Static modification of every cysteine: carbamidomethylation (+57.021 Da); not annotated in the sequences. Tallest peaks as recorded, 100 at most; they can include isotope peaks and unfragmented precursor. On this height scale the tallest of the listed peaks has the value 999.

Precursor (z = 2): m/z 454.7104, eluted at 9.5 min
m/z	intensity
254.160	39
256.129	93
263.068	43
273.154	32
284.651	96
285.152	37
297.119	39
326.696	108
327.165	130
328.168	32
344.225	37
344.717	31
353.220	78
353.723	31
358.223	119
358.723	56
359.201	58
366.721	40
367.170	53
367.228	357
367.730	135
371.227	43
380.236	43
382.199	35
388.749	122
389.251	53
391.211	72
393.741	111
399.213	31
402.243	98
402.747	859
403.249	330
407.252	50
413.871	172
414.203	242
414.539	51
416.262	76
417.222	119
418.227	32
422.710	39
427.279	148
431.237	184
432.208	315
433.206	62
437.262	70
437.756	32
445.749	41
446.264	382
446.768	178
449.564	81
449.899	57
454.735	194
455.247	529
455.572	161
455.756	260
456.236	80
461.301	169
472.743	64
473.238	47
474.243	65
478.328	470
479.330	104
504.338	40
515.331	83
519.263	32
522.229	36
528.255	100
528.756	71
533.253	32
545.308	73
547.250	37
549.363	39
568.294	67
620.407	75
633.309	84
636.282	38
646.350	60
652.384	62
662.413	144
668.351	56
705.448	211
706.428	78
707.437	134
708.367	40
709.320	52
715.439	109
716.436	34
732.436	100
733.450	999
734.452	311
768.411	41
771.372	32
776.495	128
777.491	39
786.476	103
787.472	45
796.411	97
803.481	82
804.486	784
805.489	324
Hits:
1. M(+15.99)DTSVSPR - 90%
Formula: C35H61N11O15S
Calculated monoisotopic mass: 907.4069 Da
Precursor mass error: -0.8 ppm
Intensity explained: 3%
Observed mass: 907.406 Da
Order not fixed by the main ion series: M1-D2, S4-V5, S6-R8
Matched peaks:
y2-18 254.160
b2 263.068
y5(2+) 273.154
y3 359.201
precursor-64(2+) 422.710
y5 545.308
y6 646.350

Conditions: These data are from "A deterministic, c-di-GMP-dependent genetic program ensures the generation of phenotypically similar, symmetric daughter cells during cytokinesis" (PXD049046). The sample was obtained from Myxococcus xanthus. Recorded for this sample: material: cells; treatment: biotin 100 µM and cephalexin 35 µg/ml; time: 4 h; medium: 1% CTT liquid medium; extract: streptavidin enrichment of biotinylated proteins, on-bead tryptic digest. Digest: trypsin. For these measurements the instrument was Orbitrap Exploris 480 and fragmentation was done by HCD.